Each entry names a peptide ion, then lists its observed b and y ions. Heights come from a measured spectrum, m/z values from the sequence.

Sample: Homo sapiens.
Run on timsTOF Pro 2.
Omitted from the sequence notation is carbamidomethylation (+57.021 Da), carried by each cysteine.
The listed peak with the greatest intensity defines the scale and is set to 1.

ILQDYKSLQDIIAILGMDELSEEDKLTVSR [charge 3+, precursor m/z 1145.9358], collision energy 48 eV
355.2340 [0.12] <b3>
361.2194 [0.51] <y3>
462.2671 [0.49] <y4>
575.3511 [0.16] <y5>
602.8140 [0.68] <b10++>
633.3243 [0.48] <b5>
659.3561 [0.62] <b11++>
703.3621 [0.72] <y12++>
703.4461 [0.15] <y6>
751.4167 [0.31] <b13++>
761.4192 [0.12] <b6>
807.9587 [1.00] <b14++>
911.4485 [0.15] <y16++>
967.9906 [0.63] <y17++>
1137.1085 [0.59] <b20++>
1317.7048 [0.52] <b11>
1338.1941 [0.30] <y24++>
1402.2415 [0.15] <y25++>
1501.8260 [0.15] <b13>

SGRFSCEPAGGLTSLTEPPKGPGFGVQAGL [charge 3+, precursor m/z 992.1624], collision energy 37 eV
260.1605 [0.51] <y3>
388.2191 [1.00] <y4>
544.3090 [0.29] <y6>
553.7378 [0.64] <b11++>
610.2798 [0.68] <b12++>
612.8404 [0.62] <y13++>
677.3617 [0.44] <y14++>
727.8856 [0.30] <y15++>
760.8618 [0.29] <b15++>
811.3856 [0.83] <b16++>
824.3356 [0.26] <b7>
845.4516 [0.13] <y9>
875.9069 [0.44] <b17++>
902.4730 [0.13] <y10>
924.4333 [0.14] <b18++>
972.9597 [0.58] <b19++>
1030.5680 [0.13] <y11>
1049.4469 [0.31] <b10>
1065.5178 [0.35] <b21++>
1216.0892 [0.13] <b24++>
1219.5525 [0.14] <b12>
1224.6736 [0.73] <y13>
1294.1342 [0.70] <b26++>
1320.6001 [0.13] <b13>
1358.1635 [0.64] <b27++>
1393.6820 [0.16] <b28++>
1407.6321 [0.27] <b14>
1454.7638 [0.56] <y15>
1621.7639 [0.53] <b16>
1654.8799 [0.60] <y17>

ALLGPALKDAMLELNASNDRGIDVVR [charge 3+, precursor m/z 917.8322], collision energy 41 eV
373.2558 [0.18] <y3>
407.7483 [0.90] <y7++>
465.2618 [0.16] <y8++>
522.2833 [0.34] <y9++>
523.3239 [0.61] <b6>
636.4079 [0.59] <b7>
814.4894 [0.52] <y7>
879.5298 [0.46] <b9>
901.4649 [0.18] <y16++>
994.4969 [0.38] <y18++>
1058.5444 [0.41] <y19++>
1115.0864 [0.61] <y20++>
1132.6071 [0.66] <b22++>
1150.6050 [0.43] <y21++>
1190.1205 [0.38] <b23++>
1199.1313 [0.48] <y22++>
1227.6421 [1.00] <y23++>

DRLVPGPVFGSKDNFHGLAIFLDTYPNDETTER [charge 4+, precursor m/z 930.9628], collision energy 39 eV
368.2110 [0.75] <b7++>
481.2147 [0.51] <y8++>
484.2878 [0.45] <b4>
506.2569 [0.08] <y4>
519.7902 [0.41] <b10++>
562.7463 [0.11] <y9++>
635.2995 [0.42] <y5>
638.3621 [0.18] <b6>
670.7837 [0.20] <y11++>
684.8671 [0.38] <b13++>
750.3264 [0.08] <y6>
834.4832 [0.20] <b8>
883.9523 [0.17] <b16++>
961.4221 [1.00] <y8>
969.0051 [0.21] <b18++>
1004.5236 [0.40] <b19++>
1061.0657 [0.28] <b20++>
1124.4855 [0.17] <y9>
1134.5999 [0.51] <b21++>
1191.1418 [0.65] <b22++>
1225.5331 [0.16] <y10>
1248.6554 [0.09] <b23++>
1253.7001 [0.20] <b12>
1299.1792 [0.39] <b24++>
1340.5601 [0.23] <y11>
1380.7108 [0.42] <b25++>
1453.6442 [0.39] <y12>
1600.7125 [0.09] <y13>

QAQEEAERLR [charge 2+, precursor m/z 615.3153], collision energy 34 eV
200.1030 [0.83] <b2>
288.2030 [0.31] <y2>
328.1616 [0.49] <b3>
444.3041 [0.79] <y3>
457.2041 [0.53] <b4>
573.3467 [0.14] <y4>
586.2467 [0.31] <b5>
644.3839 [0.90] <y5>
773.4265 [1.00] <y6>
786.3264 [0.17] <b7>
902.4690 [0.40] <y7>
942.4276 [0.50] <b8>
1030.5276 [0.46] <y8>
1055.5116 [0.37] <b9>
1101.5647 [0.93] <y9>

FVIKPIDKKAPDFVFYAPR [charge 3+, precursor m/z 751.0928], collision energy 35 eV
247.1441 [0.70] <b2>
272.1717 [0.11] <y2>
343.2088 [0.26] <y3>
360.2282 [0.27] <b3>
407.2471 [0.51] <b7++>
506.2722 [0.65] <y4>
535.3420 [0.85] <b9++>
556.2822 [0.71] <y9++>
570.8606 [0.98] <b10++>
591.8007 [0.57] <y10++>
653.3406 [0.70] <y5>
655.8482 [0.49] <y11++>
676.9005 [0.57] <b12++>
698.4600 [0.30] <b6>
719.8957 [0.22] <y12++>
750.4347 [0.23] <b13++>
752.4090 [0.22] <y6>
777.4092 [0.47] <y13++>
799.9689 [0.27] <b14++>
813.4869 [0.45] <b7>
873.5031 [0.43] <b15++>
882.4776 [0.92] <y15++>
899.4774 [0.36] <y7>
941.5818 [0.10] <b8>
946.5251 [1.00] <y16++>
955.0347 [0.24] <b16++>
1003.0671 [0.52] <y17++>
1014.5043 [0.75] <y8>
1069.6769 [0.46] <b9>
1111.5571 [0.79] <y9>
1140.7140 [0.38] <b10>
1182.5942 [0.20] <y10>
1310.6892 [0.24] <y11>
1499.8621 [0.34] <b13>

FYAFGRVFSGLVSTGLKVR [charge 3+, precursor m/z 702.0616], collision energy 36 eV
311.1390 [0.18] <b2>
430.2716 [0.37] <y8++>
572.3879 [0.69] <y5>
673.4355 [0.16] <y6>
760.4676 [0.37] <y7>
841.4355 [0.18] <b7>
897.5229 [0.63] <y17++>
972.6201 [1.00] <y9>
1075.5360 [0.63] <b9>
1245.6415 [0.48] <b11>

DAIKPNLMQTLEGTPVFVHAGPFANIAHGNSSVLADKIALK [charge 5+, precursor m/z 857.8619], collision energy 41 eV
300.1554 [0.21] <b3>
331.2340 [0.17] <y3>
376.7187 [0.40] <b7++>
428.2504 [0.40] <b4>
442.2390 [0.79] <b8++>
485.8184 [1.00] <y9++>
506.2682 [0.36] <b9++>
556.7921 [0.43] <b10++>
572.4130 [0.79] <y5>
639.3461 [0.34] <b6>
687.4399 [0.17] <y6>
752.4301 [0.86] <b7>
875.9941 [0.76] <y17++>
970.6295 [0.22] <y9>
1062.0840 [0.17] <y21++>
1112.5769 [0.22] <b10>
1144.6936 [0.41] <y11>
1289.2004 [0.71] <y25++>
1452.8169 [0.48] <y14>

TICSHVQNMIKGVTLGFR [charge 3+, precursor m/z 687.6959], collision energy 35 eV
439.2664 [0.12] <y8++>
470.7189 [0.36] <b8++>
492.2929 [0.61] <y4>
495.8084 [0.20] <y9++>
593.3406 [0.14] <y5>
599.2606 [0.21] <b5>
698.3290 [0.37] <b6>
731.9136 [0.31] <y13++>
749.4305 [1.00] <y7>
877.5254 [0.25] <y8>
923.9744 [0.73] <y16++>
1071.4711 [0.47] <b9>
1468.7399 [0.23] <b13>

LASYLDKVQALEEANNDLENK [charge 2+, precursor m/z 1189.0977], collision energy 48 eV
548.3079 [0.21] <b5>
732.3522 [0.19] <y6>
846.3952 [0.43] <y7>
890.4982 [1.00] <b8>
1018.5568 [0.21] <b9>
1046.4749 [0.53] <y9>
1175.5175 [0.21] <y10>
1288.6016 [0.21] <y11>
1331.7206 [0.87] <b12>
1487.6973 [0.49] <y13>

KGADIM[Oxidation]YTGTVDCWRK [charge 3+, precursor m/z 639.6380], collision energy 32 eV
316.6573 [0.43] <b6++>
325.1656 [1.00] <y4++>
485.2718 [0.51] <b5>
511.2478 [0.61] <y8++>
632.3073 [0.23] <b6>
643.3033 [0.51] <y10++>
649.3239 [0.29] <y4>
764.3508 [0.22] <y5>
863.4193 [0.47] <y6>
953.4397 [0.51] <b9>
964.4669 [0.33] <y7>
1021.4884 [0.27] <y8>
1054.4874 [0.43] <b10>
1122.5360 [0.12] <y9>
1268.5828 [0.52] <b12>
1285.5994 [0.11] <y10>

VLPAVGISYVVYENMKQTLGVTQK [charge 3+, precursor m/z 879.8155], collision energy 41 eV
275.1714 [0.37] <y2>
376.2191 [0.16] <y3>
381.2496 [0.13] <b4>
532.3090 [0.37] <y5>
650.4236 [0.46] <b7>
746.4407 [0.20] <y7>
869.4638 [0.51] <y15++>
874.4993 [0.13] <y8>
950.9955 [1.00] <y16++>
994.5115 [0.76] <y17++>
1051.0536 [0.46] <y18++>
1053.5688 [0.13] <b19++>
1079.5643 [0.14] <y19++>
1129.0985 [0.39] <y20++>
1133.6348 [0.13] <y10>
1164.6171 [0.53] <y21++>
1213.1434 [0.33] <y22++>
1539.7836 [0.34] <y13>

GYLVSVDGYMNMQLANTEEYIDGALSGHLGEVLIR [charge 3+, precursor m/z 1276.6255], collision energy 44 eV
334.1761 [1.00] <b3>
433.2445 [0.52] <b4>
520.2766 [0.33] <b5>
597.3537 [0.17] <y11++>
619.3450 [0.32] <b6>
629.3981 [0.30] <y5>
661.3830 [0.58] <y13++>
686.4196 [0.35] <y6>
718.8964 [0.42] <y14++>
734.3719 [0.16] <b7>
791.3934 [0.30] <b8>
954.4567 [0.36] <b9>
1085.4972 [0.67] <b10>
1093.5580 [0.65] <y20++>
1129.0765 [0.30] <y21++>
1185.6187 [0.67] <y22++>
1193.7001 [0.19] <y11>
1249.6479 [0.96] <y23++>
1315.1682 [0.30] <y24++>
1321.7587 [0.16] <y13>
1330.5806 [0.33] <b12>
1372.1896 [0.36] <y25++>
1436.7856 [0.14] <y14>
1437.7098 [0.67] <y26++>
1458.6392 [0.41] <b13>
1547.7522 [0.64] <y28++>
1605.2657 [0.30] <y29++>
1642.7604 [0.14] <b15>
1654.7999 [0.16] <y30++>
1698.3159 [0.14] <y31++>